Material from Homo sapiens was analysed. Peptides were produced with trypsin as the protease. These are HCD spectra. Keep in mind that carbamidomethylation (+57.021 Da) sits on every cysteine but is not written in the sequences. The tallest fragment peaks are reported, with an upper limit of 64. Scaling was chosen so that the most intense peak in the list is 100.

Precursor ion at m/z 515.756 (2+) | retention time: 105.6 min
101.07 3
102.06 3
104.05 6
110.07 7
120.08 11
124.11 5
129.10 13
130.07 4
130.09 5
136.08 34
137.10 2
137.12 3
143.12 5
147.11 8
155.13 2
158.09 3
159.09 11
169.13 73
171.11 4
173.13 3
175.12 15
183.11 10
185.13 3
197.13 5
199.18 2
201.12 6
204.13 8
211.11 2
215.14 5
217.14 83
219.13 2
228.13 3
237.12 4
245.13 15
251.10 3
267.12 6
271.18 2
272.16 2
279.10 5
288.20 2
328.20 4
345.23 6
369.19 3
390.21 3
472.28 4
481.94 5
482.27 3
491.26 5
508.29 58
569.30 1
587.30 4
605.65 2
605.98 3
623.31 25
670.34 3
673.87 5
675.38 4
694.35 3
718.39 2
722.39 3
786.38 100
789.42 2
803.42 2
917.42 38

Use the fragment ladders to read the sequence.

Precursor m/z = 515.756, charge = 2+, neutral mass = 1029.497 Da.

y ions in order from the C-terminus, measured from water plus a proton (19.018):
y1 175.12: +156.10 = R
y2 288.20: +113.08 = L/I
y3 345.23: +57.03 = G
y4 508.29: +163.06 = Y
y5 623.31: +115.02 = D
y6 786.38: +163.07 = Y
y7 917.42: +131.04 = M
From the last y ion to the whole peptide (MH+): 113.08 = L/I

matched_peptide = IMYDYGLR; calculated_mass = 1029.495 Da. The mass differences alone cannot distinguish L from I.

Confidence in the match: 99%
Annotation:
m/z 786.38: y6
m/z 217.14: a2
m/z 508.29: y4
m/z 917.42: y7
m/z 136.08: Imm-Y
m/z 623.31: y5
m/z 245.13: b2
m/z 175.12: y1
m/z 104.05: Imm-M
m/z 345.23: y3
m/z 491.26: y4-17
m/z 143.12: internal GL-28
m/z 279.10: internal YD
m/z 171.11: internal GL
m/z 328.20: y3-17
m/z 158.09: y1-17
m/z 251.10: internal YD-28
m/z 288.20: y2
m/z 271.18: y2-17